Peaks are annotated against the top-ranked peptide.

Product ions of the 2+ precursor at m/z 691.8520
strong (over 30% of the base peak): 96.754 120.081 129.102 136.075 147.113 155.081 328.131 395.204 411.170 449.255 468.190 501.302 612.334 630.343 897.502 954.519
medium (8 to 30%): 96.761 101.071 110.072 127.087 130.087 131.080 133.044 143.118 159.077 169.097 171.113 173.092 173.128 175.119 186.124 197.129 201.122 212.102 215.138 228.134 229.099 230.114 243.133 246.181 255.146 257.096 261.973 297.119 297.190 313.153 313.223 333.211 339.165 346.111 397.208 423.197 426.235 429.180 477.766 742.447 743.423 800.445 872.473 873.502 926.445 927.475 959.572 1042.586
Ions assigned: y1 +K = 147.113 | y2 +V = 246.181 | y3 +S = 333.211 | y5 +PA = 501.302 | y6 +E = 630.343 | y7 +I = 743.423 | y8 +G = 800.445 | y9 +P = 897.502 | y9^2+ = 449.255 | y10 +G = 954.519 | y10^2+ = 477.766 | b2 +C(+39.99)I = 257.096 | b3 +A = 328.131 | b4 +T = 429.180 | y1-H2O = 129.102 | y1-NH3 = 130.087 | y6-H2O = 612.334 | b4-H2O = 411.170 | b5-H2O = 468.190 | a2 = 229.099 | int(GP-CO) = 127.087 | int(TG-CO) = 131.080 | int(GI-CO) = 143.118 | int(GP) = 155.081 | int(TG) = 159.077 | int(PA) = 169.097 | int(GI) = 171.113 | int(AT) = 173.092 | int(GPG) = 212.102 | int(IE-CO) = 215.138 | int(ATG) = 230.114 | int(IE) = 243.133 | int(TGPG) = 313.153 | int(PGIE) = 397.208
Peptide: C(+39.99)IATGPGIEPASVK - medium, 75%

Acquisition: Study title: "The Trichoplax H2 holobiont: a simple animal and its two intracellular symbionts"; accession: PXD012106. This sample is of Trichoplax sp. H2 origin. Sample details: material: whole animals. The protease used was trypsin. The instrument was Q Exactive, and the fragmentation method was HCD.